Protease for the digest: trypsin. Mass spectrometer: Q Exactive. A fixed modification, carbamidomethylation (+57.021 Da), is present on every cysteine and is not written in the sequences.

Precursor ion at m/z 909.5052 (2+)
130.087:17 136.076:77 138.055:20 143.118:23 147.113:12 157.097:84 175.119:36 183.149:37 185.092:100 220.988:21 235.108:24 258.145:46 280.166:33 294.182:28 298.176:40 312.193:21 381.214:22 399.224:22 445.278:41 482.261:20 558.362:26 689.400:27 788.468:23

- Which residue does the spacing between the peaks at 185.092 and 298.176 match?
  The spacing comes out at 113.084. That corresponds to leucine or isoleucine (L/I), residue mass 113.084.

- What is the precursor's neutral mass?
  Evaluating 2 × (m/z − 1.00728) gives 1816.996 Da.

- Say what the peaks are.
  130.087 is y1-NH3, 147.113 is y1, 157.097 is a2, 185.092 is b2, 258.145 is y2-NH3, 280.166 is b3-H2O, 294.182 is internal PIT-H2O, 298.176 is b3, 312.193 is internal PIT, 381.214 is b4-H2O, 399.224 is b4, 445.278 is y4, 482.261 is b5-H2O, 558.362 is y5, 689.400 is y6, 788.468 is y7

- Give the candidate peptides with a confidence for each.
  SPITTSTTQIVMLGIQK
Probability: 99%
Lower-ranked matches: none in contention

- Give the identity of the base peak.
  m/z 185.092: b2, the first 2 residues (SP), charge 1+.

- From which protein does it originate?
  Alpha-L-fucosidase (FUCA1, F6SS69), residues 422 to 438 (shared; other genes: 1).

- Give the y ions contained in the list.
  y1, y4, y5, y6 and y7.